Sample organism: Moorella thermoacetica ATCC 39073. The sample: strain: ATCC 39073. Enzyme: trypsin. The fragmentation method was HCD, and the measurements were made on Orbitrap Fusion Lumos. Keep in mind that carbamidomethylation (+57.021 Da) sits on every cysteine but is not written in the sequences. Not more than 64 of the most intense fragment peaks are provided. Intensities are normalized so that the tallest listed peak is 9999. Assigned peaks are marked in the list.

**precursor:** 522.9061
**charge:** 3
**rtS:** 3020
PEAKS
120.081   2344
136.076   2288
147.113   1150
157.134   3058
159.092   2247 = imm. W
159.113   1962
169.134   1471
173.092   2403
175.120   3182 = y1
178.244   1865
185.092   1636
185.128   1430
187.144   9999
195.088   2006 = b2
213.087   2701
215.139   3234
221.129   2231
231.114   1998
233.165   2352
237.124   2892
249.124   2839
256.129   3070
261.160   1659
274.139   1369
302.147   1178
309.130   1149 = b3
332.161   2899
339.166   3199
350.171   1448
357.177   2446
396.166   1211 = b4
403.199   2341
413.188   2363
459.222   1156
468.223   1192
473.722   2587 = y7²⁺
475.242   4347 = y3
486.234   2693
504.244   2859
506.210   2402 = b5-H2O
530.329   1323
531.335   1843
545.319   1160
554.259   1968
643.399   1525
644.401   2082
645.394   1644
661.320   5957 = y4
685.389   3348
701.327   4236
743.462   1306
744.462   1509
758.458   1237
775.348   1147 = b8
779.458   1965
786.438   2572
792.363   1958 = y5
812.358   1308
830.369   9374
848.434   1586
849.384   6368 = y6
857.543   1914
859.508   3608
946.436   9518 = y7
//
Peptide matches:
  GHNSQPPGMWWNR 99%
Mods: none | Chemical formula: C69H95N23O18S | Error: +1.2 ppm | Share of listed intensity explained: 26% | Cleavages seen: 9 of 12 | Precursor neutral mass: 1565.696 Da